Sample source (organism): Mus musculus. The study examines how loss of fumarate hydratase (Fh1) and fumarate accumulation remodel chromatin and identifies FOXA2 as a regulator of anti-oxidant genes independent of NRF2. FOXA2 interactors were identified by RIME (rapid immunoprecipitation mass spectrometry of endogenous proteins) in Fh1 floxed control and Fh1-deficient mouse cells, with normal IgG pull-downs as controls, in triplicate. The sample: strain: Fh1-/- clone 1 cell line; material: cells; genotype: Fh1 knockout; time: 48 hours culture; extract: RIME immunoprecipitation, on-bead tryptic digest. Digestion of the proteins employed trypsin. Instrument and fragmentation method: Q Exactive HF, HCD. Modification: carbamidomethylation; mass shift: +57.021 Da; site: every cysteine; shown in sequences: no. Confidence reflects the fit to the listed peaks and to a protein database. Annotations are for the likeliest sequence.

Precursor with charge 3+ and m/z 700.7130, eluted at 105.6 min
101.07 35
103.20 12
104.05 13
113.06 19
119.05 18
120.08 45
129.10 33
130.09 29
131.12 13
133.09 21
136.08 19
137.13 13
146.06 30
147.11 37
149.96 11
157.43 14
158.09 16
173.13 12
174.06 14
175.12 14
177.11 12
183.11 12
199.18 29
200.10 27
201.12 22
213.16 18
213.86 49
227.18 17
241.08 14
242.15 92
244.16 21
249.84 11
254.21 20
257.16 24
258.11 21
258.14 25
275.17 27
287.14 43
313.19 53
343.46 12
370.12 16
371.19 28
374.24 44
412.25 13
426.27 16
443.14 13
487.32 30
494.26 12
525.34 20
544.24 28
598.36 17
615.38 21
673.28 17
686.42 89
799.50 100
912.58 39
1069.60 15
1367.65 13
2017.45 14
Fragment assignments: 147.11 [y1]; 275.17 [y2]; 374.24 [y3]; 487.32 [y4]; 244.16 [y4++]; 615.38 [y5]; 686.42 [y6]; 799.50 [y7]; 912.58 [y8]; 174.06 [b1]; 287.14 [b2]; 544.24 [b4]; 673.28 [b5]; 129.10 [y1-H2O]; 130.09 [y1-NH3]; 257.16 [y2-H2O]; 258.14 [y2-NH3]; 598.36 [y5-NH3]; 146.06 [a1]; 173.13 [int. LS-CO]; 183.11 [int. LS-H2O]; 199.18 [int. LI-CO]; 200.10 [int. AQ]; 201.12 [int. LS]; 213.16 [int. IV]; 227.18 [int. LI]; 242.15 [int. LQ]; 258.11 [int. QE]; 313.19 [int. IAQ]; 371.19 [int. LQE]; 412.25 [int. AQIV]; 426.27 [int. IIAQ]; 101.07 [Imm-Q]; 104.05 [Imm-M]
Putative peptide: (ac)-MLQEESDLSLIIAQIVQK (99%)
Formula: C92H158N22O31S
Monoisotopic mass: 2099.1184 Da
Explained intensity: 71%
Neutral mass: 2099.117 Da
Residues the ladder does not order: Q3-E4, S6-L10